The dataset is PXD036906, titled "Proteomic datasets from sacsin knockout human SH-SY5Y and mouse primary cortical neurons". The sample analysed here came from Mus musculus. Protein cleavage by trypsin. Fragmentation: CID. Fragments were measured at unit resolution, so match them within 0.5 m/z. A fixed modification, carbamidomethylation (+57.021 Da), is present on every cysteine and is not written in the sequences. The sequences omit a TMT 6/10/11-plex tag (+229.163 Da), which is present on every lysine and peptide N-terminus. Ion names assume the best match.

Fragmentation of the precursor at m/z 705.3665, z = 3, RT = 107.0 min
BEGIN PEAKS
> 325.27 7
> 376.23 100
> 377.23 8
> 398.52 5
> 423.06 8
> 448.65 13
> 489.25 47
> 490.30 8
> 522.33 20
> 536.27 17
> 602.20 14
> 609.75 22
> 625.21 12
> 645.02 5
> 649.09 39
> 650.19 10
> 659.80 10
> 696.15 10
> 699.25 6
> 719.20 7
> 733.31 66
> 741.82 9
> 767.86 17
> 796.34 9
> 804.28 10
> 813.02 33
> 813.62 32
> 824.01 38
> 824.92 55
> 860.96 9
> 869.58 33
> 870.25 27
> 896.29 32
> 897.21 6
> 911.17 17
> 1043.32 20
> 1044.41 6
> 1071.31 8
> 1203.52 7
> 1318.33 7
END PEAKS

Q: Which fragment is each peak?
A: 325.27 y3++ | 376.23 y1 | 377.23 y1 13C | 398.52 y4++ | 448.65 b6++ | 489.25 y2 | 490.30 y2 13C | 522.33 b7++ | 536.27 y6++ | 602.20 b8++ | 609.75 y7++ | 625.21 b3 | 645.02 y8++ | 649.09 y3 | 650.19 y3 13C | 659.80 b9++ | 699.25 precursor-H2O+++ | 733.31 b10++ | 796.34 y4 | 804.28 b11-H2O++ | 813.02 b11++ | 860.96 b12-H2O++ | 869.58 b12++ | 896.29 b6 | 897.21 b6 13C | 911.17 y5 | 1043.32 b7 | 1044.41 b7 13C | 1071.31 y6 | 1203.52 b8 | 1318.33 b9

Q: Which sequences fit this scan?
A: TFFSLAFCDFCLK, 0.99

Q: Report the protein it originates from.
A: Serine/threonine-protein kinase A-Raf (Araf, P04627), residues 105 to 117.